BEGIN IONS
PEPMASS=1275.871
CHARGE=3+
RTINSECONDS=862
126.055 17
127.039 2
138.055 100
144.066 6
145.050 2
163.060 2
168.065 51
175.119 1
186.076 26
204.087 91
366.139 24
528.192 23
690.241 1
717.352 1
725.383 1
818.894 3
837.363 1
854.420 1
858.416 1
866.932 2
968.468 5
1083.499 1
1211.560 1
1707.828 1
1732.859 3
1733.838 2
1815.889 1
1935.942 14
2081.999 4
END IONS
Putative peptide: LDAPTNLQFVN(HexNAc4Hex7Fuc1)ETDR
Posterior probability: 0.90
Modified residues: an N-glycan of composition HexNAc4Hex7Fuc1 on N11
Monoisotopic mass: 3824.5879 Da
Explained intensity: 90%
Residues whose order the peaks leave open: L1-A3, P4-L7, Q8-D14
Explained peaks: 138.055 is oxonium HexNAc fragment, 204.087 is oxonium HexNAc, 168.065 is oxonium HexNAc-2H2O, 186.076 is oxonium HexNAc-H2O, 366.139 is oxonium HexHexNAc, 528.192 is oxonium Hex2HexNAc, 1935.942 is Y1, 144.066 is oxonium HexNAc fragment, 968.468 is Y1++, 2081.999 is Y1+Fuc, 1732.859 is Y0, 866.932 is Y0++, 725.383 is b(7), 717.352 is y(12)++, 175.119 is y(1)

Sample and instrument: Conditions of this sample: strain: H9c2. Protease: trypsin. Ions fragmented via HCD.